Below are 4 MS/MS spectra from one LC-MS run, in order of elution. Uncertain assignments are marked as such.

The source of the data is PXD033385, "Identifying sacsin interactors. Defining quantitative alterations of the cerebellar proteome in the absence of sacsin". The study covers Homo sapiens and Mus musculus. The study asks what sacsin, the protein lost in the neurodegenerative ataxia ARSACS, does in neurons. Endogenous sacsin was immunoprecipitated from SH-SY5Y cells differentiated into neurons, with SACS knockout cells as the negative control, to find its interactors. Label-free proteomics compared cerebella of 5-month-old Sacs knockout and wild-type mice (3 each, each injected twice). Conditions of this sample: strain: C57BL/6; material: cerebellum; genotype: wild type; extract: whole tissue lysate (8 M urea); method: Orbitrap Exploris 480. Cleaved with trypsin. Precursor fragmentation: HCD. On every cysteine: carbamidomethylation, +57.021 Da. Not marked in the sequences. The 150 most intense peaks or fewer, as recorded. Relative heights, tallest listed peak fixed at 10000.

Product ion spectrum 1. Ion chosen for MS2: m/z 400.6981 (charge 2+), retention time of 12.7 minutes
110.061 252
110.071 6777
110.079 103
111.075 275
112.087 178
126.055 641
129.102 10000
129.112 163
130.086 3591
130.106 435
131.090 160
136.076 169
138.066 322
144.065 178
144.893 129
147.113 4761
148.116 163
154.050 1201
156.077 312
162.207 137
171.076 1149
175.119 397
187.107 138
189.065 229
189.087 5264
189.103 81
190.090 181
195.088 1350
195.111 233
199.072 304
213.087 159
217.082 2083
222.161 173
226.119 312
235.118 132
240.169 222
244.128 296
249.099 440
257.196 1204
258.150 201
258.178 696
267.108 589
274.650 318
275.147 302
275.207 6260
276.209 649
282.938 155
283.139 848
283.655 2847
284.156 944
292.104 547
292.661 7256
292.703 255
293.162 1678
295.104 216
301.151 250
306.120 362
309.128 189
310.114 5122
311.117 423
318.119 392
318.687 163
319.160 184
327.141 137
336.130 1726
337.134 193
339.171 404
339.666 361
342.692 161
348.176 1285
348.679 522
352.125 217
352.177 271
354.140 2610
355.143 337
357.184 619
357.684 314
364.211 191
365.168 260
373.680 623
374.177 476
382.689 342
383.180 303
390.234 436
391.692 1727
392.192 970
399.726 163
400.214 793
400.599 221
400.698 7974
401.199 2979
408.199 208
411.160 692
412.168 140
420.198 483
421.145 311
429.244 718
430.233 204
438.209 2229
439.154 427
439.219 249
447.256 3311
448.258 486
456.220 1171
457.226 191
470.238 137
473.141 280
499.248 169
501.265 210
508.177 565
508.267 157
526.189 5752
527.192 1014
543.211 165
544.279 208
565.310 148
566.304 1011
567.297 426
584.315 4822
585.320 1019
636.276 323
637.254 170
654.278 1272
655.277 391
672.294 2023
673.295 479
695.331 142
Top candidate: no confident match

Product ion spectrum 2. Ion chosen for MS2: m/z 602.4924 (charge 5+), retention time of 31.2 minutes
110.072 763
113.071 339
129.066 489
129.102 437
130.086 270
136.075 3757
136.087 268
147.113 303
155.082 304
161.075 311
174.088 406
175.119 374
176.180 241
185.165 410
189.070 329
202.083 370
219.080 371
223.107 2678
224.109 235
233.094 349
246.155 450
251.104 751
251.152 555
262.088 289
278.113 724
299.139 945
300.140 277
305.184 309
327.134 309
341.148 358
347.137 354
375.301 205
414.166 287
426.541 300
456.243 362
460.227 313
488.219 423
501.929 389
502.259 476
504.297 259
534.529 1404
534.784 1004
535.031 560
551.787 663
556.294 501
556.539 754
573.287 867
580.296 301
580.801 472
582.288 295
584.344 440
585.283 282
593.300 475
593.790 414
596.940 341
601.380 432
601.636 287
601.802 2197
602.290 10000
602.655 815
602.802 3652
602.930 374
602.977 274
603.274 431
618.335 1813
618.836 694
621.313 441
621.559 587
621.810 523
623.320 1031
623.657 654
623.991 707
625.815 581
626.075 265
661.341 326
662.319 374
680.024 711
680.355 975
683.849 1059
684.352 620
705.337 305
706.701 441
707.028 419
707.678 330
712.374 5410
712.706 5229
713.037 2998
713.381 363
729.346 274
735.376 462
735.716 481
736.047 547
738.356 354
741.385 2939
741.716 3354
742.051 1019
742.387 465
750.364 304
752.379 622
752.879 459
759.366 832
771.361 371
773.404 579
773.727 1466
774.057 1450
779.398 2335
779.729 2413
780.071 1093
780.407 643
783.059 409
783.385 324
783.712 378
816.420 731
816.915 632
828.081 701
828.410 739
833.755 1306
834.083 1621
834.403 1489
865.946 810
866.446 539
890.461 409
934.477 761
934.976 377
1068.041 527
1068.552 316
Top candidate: AGMSYYNSPGLHVQHMGASHGITRPSPR
P(correct): 0.99
Ions assigned:
175.119 y1
618.335 y12²⁺
683.849 y13²⁺
456.243 y13³⁺
752.379 y14²⁺
501.929 y14³⁺
816.420 y15²⁺
865.946 y16²⁺
934.477 y17²⁺
623.320 y17³⁺
680.024 y19³⁺
1068.041 y20²⁺
712.374 y20³⁺
741.385 y21³⁺
779.398 y22³⁺
833.755 y23³⁺
129.066 b2
347.137 b4
155.082 internal PG
161.075 internal GM-CO
174.088 internal NS-CO
189.070 internal GM
202.083 internal NS
219.080 internal MS
223.107 internal SY-CO
233.094 internal SY-H2O
251.104 internal SY
251.152 internal LH
278.113 internal YN
299.139 internal YY-CO
327.134 internal YY
414.166 internal SYY
504.297 internal PGLHV
110.072 imm. H
136.075 imm. Y
224.109 internal SY-CO isotope
300.140 internal YY-CO isotope
502.259 y14³⁺ isotope
618.836 y12²⁺ isotope
623.657 y17³⁺ isotope
623.991 y17³⁺ 2nd isotope
680.355 y19³⁺ isotope
684.352 y13²⁺ isotope
712.706 y20³⁺ isotope
713.037 y20³⁺ 2nd isotope
741.716 y21³⁺ isotope
742.051 y21³⁺ 2nd isotope
742.387 y21³⁺ 3rd isotope
752.879 y14²⁺ isotope
779.729 y22³⁺ isotope
816.915 y15²⁺ isotope
834.083 y23³⁺ isotope
866.446 y16²⁺ isotope
934.976 y17²⁺ isotope
1068.552 y20²⁺ isotope

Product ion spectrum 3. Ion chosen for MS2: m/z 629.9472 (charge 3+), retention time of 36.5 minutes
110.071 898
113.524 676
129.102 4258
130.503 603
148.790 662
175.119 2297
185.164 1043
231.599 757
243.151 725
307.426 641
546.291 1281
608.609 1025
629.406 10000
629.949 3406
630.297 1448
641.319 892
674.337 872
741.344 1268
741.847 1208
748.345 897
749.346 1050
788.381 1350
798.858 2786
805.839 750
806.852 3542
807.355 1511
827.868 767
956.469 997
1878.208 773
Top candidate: not identified

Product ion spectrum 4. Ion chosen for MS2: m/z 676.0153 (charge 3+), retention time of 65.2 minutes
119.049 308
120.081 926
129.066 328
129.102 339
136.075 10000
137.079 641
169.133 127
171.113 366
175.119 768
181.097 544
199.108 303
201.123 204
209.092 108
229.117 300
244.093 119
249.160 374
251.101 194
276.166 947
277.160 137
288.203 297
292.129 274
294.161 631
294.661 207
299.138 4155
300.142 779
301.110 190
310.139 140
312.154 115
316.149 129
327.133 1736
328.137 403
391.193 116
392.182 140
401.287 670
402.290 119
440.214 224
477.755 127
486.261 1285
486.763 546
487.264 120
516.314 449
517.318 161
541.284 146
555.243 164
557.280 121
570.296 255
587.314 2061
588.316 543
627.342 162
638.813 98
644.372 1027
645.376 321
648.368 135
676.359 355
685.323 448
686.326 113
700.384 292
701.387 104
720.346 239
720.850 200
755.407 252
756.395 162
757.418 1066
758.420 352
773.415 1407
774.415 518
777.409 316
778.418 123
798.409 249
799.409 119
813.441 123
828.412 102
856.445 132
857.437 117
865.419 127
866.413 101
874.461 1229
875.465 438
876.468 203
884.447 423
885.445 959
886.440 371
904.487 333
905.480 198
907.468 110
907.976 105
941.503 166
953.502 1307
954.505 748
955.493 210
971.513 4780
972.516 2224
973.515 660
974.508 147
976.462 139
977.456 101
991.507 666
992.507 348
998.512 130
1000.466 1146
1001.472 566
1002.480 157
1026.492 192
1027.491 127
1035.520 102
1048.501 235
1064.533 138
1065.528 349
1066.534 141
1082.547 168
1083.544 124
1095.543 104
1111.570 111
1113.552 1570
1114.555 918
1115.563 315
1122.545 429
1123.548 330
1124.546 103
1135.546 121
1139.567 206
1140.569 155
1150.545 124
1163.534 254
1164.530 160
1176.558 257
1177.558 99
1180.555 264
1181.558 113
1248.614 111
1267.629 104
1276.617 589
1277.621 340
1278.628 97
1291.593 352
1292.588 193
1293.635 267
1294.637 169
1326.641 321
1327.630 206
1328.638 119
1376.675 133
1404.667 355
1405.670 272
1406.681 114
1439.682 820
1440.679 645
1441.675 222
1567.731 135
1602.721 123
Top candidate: KVGTYVEVDMFGLPVDTR
P(correct): 0.99
Ions assigned:
175.119 y1
276.166 y2
391.193 y3
587.314 y5
294.161 y5²⁺
757.418 y7
904.487 y8
1035.520 y9
1150.545 y10
648.368 b6
777.409 b7
991.507 b9
1122.545 b10
1326.641 b12
312.154 internal PVD
316.149 internal VDT
392.182 internal YVE
120.081 imm. F
136.075 imm. Y
137.079 imm. Y isotope
294.661 y5²⁺ isotope
588.316 y5 isotope
758.420 y7 isotope
778.418 b7 isotope
992.507 b9 isotope
1123.548 b10 isotope
1124.546 b10 2nd isotope
Probable second peptide in the scan: YYLDSLDRIGAGDYQPTEQDILR (4+), giving y2 288.203, b2 327.133, y3 401.287, b3 440.214, y4 516.314, b4 555.243, y5 644.372, y6 773.415, y7 874.461, y8 971.513, b8 1026.492, b9 1139.567, b11 1267.629, b13 1439.682